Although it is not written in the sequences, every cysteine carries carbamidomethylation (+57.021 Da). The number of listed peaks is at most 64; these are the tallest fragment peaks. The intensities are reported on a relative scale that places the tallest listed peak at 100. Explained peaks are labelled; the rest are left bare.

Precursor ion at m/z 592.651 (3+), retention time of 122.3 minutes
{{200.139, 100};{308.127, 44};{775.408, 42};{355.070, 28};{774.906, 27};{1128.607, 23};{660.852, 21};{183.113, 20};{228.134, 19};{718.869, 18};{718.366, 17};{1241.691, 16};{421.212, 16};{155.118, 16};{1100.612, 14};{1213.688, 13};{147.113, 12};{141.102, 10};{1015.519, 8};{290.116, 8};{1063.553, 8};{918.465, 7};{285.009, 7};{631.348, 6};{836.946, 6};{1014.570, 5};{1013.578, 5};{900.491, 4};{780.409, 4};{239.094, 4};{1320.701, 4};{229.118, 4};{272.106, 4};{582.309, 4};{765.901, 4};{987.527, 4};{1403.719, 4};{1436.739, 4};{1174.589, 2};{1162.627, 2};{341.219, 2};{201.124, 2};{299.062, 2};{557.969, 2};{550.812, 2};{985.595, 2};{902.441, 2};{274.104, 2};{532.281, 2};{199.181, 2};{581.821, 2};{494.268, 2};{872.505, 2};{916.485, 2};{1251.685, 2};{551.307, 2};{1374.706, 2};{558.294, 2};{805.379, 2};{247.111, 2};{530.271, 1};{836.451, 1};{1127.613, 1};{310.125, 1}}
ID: unknown

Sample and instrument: Sample conditions: organism: Bdellovibrio bacteriovorus; material: cells; extract: whole cell extract; method: Q Exactive, HCD, 120 min gradient. Proteolysis: trypsin. Which fragmentation method? HCD.